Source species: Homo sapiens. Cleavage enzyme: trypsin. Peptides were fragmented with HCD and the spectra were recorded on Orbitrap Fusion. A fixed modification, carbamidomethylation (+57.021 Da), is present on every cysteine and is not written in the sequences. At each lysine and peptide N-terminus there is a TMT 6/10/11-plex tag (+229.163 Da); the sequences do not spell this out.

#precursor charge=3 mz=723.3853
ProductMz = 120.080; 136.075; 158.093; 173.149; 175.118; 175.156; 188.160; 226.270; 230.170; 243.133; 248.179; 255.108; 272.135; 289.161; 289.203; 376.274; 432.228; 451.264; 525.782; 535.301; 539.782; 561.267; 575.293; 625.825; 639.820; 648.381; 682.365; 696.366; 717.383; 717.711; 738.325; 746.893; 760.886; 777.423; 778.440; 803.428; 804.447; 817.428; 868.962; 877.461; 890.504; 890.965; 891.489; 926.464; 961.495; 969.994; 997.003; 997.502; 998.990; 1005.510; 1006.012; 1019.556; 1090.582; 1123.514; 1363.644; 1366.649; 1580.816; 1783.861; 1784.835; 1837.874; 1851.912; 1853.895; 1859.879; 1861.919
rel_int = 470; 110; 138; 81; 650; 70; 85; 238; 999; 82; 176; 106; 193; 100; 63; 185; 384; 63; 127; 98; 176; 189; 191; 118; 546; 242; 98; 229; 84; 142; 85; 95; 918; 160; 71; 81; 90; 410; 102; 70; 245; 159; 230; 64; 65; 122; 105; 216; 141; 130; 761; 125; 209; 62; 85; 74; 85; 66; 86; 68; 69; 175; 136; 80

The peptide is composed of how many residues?
14 residues long.

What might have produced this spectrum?
1. SDECKAEIELFVNR	99%

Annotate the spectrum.
120.08 [Imm-F], 158.09 [y1-NH3], 175.12 [y1], 230.17 [tag ion], 243.13 [int(EI)], 272.14 [y2-NH3], 289.16 [y2], 289.20 [a1], 432.23 [b2], 535.30 [y4], 539.78 [b5^2+], 561.27 [b3], 575.29 [b6^2+], 639.82 [b7^2+], 648.38 [y5], 696.37 [b8^2+], 717.38 [prec-H2O^3+], 717.71 [prec-NH3^3+], 760.89 [b9^2+], 777.42 [y6], 804.45 [y11^2+], 817.43 [b10^2+], 868.96 [y12^2+], 890.50 [y7], 890.97 [b11^2+], 926.46 [y13^2+], 997.50 [b13^2+], 1019.56 [y8], 1090.58 [y9], 1851.91 [y13]